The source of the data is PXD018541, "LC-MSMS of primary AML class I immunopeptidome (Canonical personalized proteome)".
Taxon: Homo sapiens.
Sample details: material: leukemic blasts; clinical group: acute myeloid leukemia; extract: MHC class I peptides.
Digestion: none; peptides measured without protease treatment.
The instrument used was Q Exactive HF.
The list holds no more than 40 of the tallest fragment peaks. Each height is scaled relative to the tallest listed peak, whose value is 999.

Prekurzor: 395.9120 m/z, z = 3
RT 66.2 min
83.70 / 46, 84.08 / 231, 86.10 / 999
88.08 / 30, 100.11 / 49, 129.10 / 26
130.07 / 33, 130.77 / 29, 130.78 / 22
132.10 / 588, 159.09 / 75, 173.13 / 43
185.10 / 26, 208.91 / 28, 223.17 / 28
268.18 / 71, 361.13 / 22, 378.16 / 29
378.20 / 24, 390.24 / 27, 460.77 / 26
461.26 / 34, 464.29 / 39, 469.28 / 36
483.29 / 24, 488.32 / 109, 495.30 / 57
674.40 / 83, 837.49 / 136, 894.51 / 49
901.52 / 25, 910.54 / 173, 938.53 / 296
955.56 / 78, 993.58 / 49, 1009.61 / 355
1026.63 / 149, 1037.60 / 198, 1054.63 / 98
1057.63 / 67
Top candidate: KRINWRTVL 99%
Modifications: none | Elemental formula: C54H92N18O12 | Intensity explained: 74% | Bonds covered: 6 of 8 | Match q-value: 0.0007 | Protein match: Ornithine decarboxylase antizyme 1 (OAZ1, P54368) | Location: 126-134 | Protein's organism: Homo sapiens | Neutral mass: 1184.714 Da
Marked peaks:
83.70 / 46 ?, 84.08 / 231 imm K-NH3, 86.10 / 999 imm L/I
88.08 / 30 ?, 100.11 / 49 ?, 129.10 / 26 ?
130.07 / 33 ?, 130.77 / 29 ?, 130.78 / 22 ?
132.10 / 588 y1, 159.09 / 75 imm W, 173.13 / 43 ?
185.10 / 26 ?, 208.91 / 28 ?, 223.17 / 28 ?
268.18 / 71 b2-NH3, 361.13 / 22 ?, 378.16 / 29 ?
378.20 / 24 ?, 390.24 / 27 prec-NH3+++, 460.77 / 26 ?
461.26 / 34 ?, 464.29 / 39 ?, 469.28 / 36 b7-H2O++
483.29 / 24 ?, 488.32 / 109 y4, 495.30 / 57 b4-NH3
674.40 / 83 y5, 837.49 / 136 b6-NH3, 894.51 / 49 ?
901.52 / 25 y7, 910.54 / 173 ?, 938.53 / 296 b7-NH3
955.56 / 78 b7, 993.58 / 49 ?, 1009.61 / 355 ?
1026.63 / 149 a8, 1037.60 / 198 b8-NH3, 1054.63 / 98 b8
1057.63 / 67 y8